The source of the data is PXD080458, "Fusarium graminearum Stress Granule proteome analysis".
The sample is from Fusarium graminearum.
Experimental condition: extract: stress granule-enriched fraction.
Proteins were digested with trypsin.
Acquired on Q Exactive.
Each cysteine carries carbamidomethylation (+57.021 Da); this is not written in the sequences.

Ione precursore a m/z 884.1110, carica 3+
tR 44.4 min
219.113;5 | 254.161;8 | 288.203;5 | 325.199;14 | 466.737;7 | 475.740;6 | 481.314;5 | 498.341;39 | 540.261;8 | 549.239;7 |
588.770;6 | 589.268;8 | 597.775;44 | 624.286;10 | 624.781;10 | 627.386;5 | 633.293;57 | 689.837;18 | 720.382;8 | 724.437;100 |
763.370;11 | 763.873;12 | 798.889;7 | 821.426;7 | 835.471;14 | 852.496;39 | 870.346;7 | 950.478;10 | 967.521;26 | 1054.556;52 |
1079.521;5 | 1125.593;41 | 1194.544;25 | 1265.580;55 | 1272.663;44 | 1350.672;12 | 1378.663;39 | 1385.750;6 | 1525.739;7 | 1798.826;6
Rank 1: RPAPPSNTEEDAIFASDQPEPIIR - near certain, 99%
Calculated monoisotopic mass: 2649.3035 Da | Error: +2.9 ppm | Explained intensity: 98% | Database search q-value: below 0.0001 | Protein match: tRNA-splicing endonuclease subunit Sen34 (FUG_LOCUS72756, A0A4U9EH08) | Protein's organism: Gibberella zeae | Order not shown by the fragments: R1-P2, P4-N7, P21-I22, I23-R24
Assignments:
y2	288.203
y4	498.341
y5	627.386
y6	724.437
y7	852.496
y8	967.521
y9	1054.556
y10	1125.593
y11	1272.663
y12	1385.750
b2	254.161
b3	325.199
b7	720.382
b8	821.426
b9	950.478
b9 2+	475.740
b10	1079.521
b10 2+	540.261
b11	1194.544
b11 2+	597.775
b12	1265.580
b12 2+	633.293
b13	1378.663
b13 2+	689.837
b14	1525.739
b14 2+	763.370
b15 2+	798.889
b17	1798.826
y4-NH3	481.314
y7-NH3	835.471
b9-H2O 2+	466.737
b11-H2O 2+	588.770
b12-H2O 2+	624.286
b12-NH3 2+	624.781
a13	1350.672
internal-FA	219.113
b11-H2O 2+ iso1	589.268
b14 2+ iso1	763.873